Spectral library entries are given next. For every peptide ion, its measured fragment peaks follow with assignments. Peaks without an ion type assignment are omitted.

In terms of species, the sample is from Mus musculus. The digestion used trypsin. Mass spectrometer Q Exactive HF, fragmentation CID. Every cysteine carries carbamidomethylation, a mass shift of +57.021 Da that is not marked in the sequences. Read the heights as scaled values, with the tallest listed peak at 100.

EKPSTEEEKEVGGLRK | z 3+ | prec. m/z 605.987
  mass=1558.809;height=100 y(14)
  mass=1815.946;height=12 parent
  mass=629.410;height=11 y(6)
  mass=758.451;height=9 y(7)
  mass=530.342;height=8 y(5)
  mass=1461.756;height=8 y(13)
  mass=1540.790;height=7 y(14)-18
  mass=687.866;height=6 y(12)^2+
  mass=240.134;height=6 b(2)-18
  mass=886.552;height=4 y(8)
  mass=1686.910;height=4 y(15)
  mass=1169.539;height=3 b(10)-18
  mass=1669.857;height=3 b(15)
  mass=930.409;height=2 b(8)
  mass=1144.626;height=2 y(10)
  mass=473.318;height=2 y(4)
  mass=1443.743;height=2 y(13)-18
  mass=801.361;height=2 b(7)
  mass=673.271;height=2 int PSTEEE
  mass=912.393;height=2 b(8)-18
Assignment confidence: 0.99

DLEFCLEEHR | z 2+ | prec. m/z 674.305
  mass=1347.609;height=100 parent
  mass=843.379;height=68 y(6)
  mass=990.449;height=63 y(7)
  mass=683.348;height=43 y(5)
  mass=570.265;height=25 y(4)
  mass=358.161;height=17 b(3)
  mass=441.219;height=13 y(3)
  mass=551.247;height=12 y(8)-18^2+
  mass=1119.489;height=10 y(8)
  mass=505.230;height=10 b(4)
  mass=616.796;height=8 y(9)^2+
  mass=229.119;height=8 b(2)
  mass=477.234;height=6 a(4)
  mass=312.176;height=5 y(2)
  mass=437.148;height=4 int EFC
  mass=665.791;height=4 parent-17^2+
  mass=665.263;height=4 b(5)
Assignment confidence: 0.99

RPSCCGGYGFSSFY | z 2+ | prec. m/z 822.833
  mass=995.382;height=100 b(9)
  mass=1142.451;height=93 b(10)
  mass=1298.503;height=90 b(12)-18
  mass=1229.481;height=64 b(11)
  mass=938.358;height=62 b(8)
  mass=1316.514;height=61 b(12)
  mass=1211.472;height=50 b(11)-18
  mass=329.149;height=47 y(2)
  mass=1644.656;height=44 parent
  mass=1445.574;height=42 b(13)-18
  mass=1463.585;height=36 b(13)
  mass=1114.455;height=36 a(10)
  mass=775.297;height=28 b(7)
  mass=1435.585;height=17 a(13)
  mass=910.366;height=15 a(8)
  mass=416.182;height=13 y(3)
  mass=1288.523;height=12 a(12)
  mass=503.212;height=12 y(4)
  mass=707.302;height=11 y(6)
  mass=304.129;height=10 int FSS-18
  mass=718.272;height=9 b(6)
  mass=322.140;height=9 int FSS
  mass=661.254;height=8 b(5)
  mass=501.224;height=6 b(4)
Assignment confidence: 0.99